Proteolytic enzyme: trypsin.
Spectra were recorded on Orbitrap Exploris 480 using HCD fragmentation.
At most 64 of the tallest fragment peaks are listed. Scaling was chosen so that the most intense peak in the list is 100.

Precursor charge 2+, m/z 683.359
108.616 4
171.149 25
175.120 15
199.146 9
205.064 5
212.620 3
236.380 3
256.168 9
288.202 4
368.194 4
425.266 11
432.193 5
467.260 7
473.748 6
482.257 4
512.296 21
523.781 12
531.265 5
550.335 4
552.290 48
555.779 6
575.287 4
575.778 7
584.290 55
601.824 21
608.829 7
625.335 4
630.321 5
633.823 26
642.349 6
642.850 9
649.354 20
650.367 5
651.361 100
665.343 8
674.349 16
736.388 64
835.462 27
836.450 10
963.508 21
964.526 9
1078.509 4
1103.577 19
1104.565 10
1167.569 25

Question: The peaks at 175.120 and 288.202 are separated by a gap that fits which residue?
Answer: It works out to 113.082, which fits leucine or isoleucine (L/I) (residue mass 113.084).

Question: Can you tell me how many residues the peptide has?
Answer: Length: 12 residues.

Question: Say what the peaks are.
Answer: y1 (175.12), y2 (288.20), y3 (425.27), y4 (512.30), y5 (649.35), y6 (736.39), y7 (835.46), y8 (963.51), y8^2 (482.26), y9^2 (555.78), y10 (1167.57), y10^2 (584.29), y11^2 (633.82), b2 (199.15), b3 (256.17), b5 (531.27), b6 (630.32), b10 (1078.51), y8-NH3^2 (473.75), y9-CH4SO^2 (523.78), y10-CH4SO (1103.58), y10-CH4SO^2 (552.29), y10-H2O^2 (575.29), y10-NH3^2 (575.78), y11-CH4SO^2 (601.82), b5-CH4SO (467.26), a2 (171.15), parent-CH4SO^2 (651.36), parent-H2O^2 (674.35), internal GM(ox) (205.06), internal VGM(ox)Q (432.19)

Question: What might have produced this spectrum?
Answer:
1. VVGM(ox)QVSHSHIR, 0.99

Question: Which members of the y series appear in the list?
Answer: y1, y2, y3, y4, y5, y6, y7, y8, y9, y10 and y11.

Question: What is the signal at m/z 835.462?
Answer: At m/z 835.462: y7, corresponding to the last 7 residues (VSHSHIR), charge 1+.

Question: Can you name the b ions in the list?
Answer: b2, b3, b5, b6 and b10.